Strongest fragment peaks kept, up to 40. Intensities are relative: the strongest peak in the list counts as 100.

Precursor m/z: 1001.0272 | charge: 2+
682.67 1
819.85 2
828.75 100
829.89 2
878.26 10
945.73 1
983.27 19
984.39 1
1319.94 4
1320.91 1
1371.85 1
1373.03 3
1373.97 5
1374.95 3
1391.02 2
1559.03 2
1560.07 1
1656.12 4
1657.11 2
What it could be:
#1 VFVPPAAGTTDWLWELAK (prob. 90%)
Chemical formula: C97H141N21O25
Monoisotopic mass: 2000.0407 Da
Share of listed intensity explained: 85%
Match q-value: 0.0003
Order not fixed by the main ion series: V1-F2, P5-A7, G8-D11, W12-K18
Interpreted peaks: y7 (945.73); y11 (1319.94); y14 +PAA (1559.03); y15 +P (1656.12); y15++ (828.75); y16++ +V (878.26); b7 (682.67); y12-H2O (1373.03); y12-NH3 (1373.97); y15-H2O++ (819.85); y11 isotope (1320.91); y12-NH3 isotope (1374.95); y14 isotope (1560.07); y15 isotope (1657.11)

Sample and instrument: This one is from Selaginella moellendorffii. Sample conditions: run type: fraction series; material: green tissue; extract: native protein extract, size exclusion chromatography; fraction: SEC fraction 30. Proteins were proteolysed with trypsin. The instrument was Orbitrap Fusion Lumos. Expect fragment mass errors of up to 0.5 m/z.